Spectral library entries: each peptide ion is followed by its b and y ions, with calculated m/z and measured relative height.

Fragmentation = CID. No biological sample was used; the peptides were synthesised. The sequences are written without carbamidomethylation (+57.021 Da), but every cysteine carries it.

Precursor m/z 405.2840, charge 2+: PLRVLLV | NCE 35
(118.086 4) y1
(211.144 2) b2
(231.170 15) y2
(290.202 21) b5++
(346.745 100) b6++
(367.245 6) b3
(443.323 2) y4
(466.314 5) b4
(579.398 55) b5
(599.424 7) y5
(692.482 56) b6
(712.508 2) y6

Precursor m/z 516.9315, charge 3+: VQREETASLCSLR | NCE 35
(175.119 4) y1
(228.134 4) b2
(268.136 10) y4++
(288.203 5) y2
(321.664 4) b5++
(324.679 14) y5++
(368.195 28) y6++
(372.188 8) b6++
(375.235 28) y3
(384.235 5) b3
(403.713 7) y7++
(407.706 18) b7++
(451.222 19) b8++
(454.237 10) y8++
(507.764 31) b9++
(513.278 2) b4
(535.266 100) y4
(587.780 14) b10++
(631.296 3) b11++
(642.321 7) b5
(648.350 25) y5
(661.330 13) y11++
(687.838 30) b12++
(725.359 6) y12++
(735.382 38) y6
(743.368 6) b6
(806.419 7) y7
(814.405 17) b7
(901.437 10) b8
(907.467 3) y8
(1014.521 3) b9

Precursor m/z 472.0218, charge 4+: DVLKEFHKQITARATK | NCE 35
(147.113 1) y1
(215.103 7) b2
(328.187 2) b3
(339.545 3) y9+++
(380.737 3) y7++
(385.232 5) y10+++
(413.568 2) b10+++
(434.254 41) y11+++
(444.767 9) y8++
(447.250 3) b11+++
(456.282 8) b4
(477.269 2) y12+++
(499.277 4) b8++
(508.814 12) y9++
(519.967 27) y13+++
(522.963 1) b13+++
(546.336 4) y5
(557.662 100) y14+++
(563.306 1) b9++
(577.344 5) y10++
(580.325 12) b15+++
(585.324 12) b5
(590.684 1) y15+++
(619.848 2) b10++
(647.383 5) y6
(650.878 5) y11++
(670.372 2) b11++
(715.399 19) y12++
(732.393 1) b6
(760.468 3) y7
(779.447 2) y13++
(783.941 1) b13++
(869.452 2) b7
(888.526 2) y8

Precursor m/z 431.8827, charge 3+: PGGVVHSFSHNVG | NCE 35
(175.108 2) y2
(274.153 15) b6++
(289.151 1) y3
(311.171 3) b4
(317.669 5) b7++
(374.175 100) y7++
(391.203 21) b8++
(410.240 9) b5
(426.210 14) y4
(442.704 2) y8++
(492.238 3) y9++
(503.249 11) b10++
(513.242 3) y5
(541.773 3) y10++
(547.299 3) b6
(560.270 26) b11++
(570.283 6) y11++
(598.794 15) y12++
(660.310 2) y6
(747.342 7) y7